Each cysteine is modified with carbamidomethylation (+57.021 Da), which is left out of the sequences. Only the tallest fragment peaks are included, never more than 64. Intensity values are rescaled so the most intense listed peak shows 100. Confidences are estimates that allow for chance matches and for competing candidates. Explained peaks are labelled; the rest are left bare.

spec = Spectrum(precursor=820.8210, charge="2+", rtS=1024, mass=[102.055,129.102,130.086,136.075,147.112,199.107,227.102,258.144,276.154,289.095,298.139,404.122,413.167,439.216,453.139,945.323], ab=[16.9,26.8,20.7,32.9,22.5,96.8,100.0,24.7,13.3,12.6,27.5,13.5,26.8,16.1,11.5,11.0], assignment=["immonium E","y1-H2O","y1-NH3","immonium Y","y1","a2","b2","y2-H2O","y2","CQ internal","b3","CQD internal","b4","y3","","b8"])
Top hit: PEADECQDEQYEK 99%
PTMs: only the fixed ones; Calculated mass: 1639.6308 Da; Error: -2.0 ppm; Bonds covered: 7 of 12; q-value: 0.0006; From protein: Complement C3 (C3, F7BTW7); Position in protein: 1631-1643; Observed mass: 1639.627 Da; Specificity: one end was not made by the enzyme; Order not fixed by the main ion series: P1-E2, E5-D8, E9-Q10

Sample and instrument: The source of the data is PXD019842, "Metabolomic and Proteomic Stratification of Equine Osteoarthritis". Sample species: Equus caballus. Experimental condition: material: synovial fluid; extract: ProteoMiner depleted. Protein cleavage by trypsin. Instrument used: Q Exactive.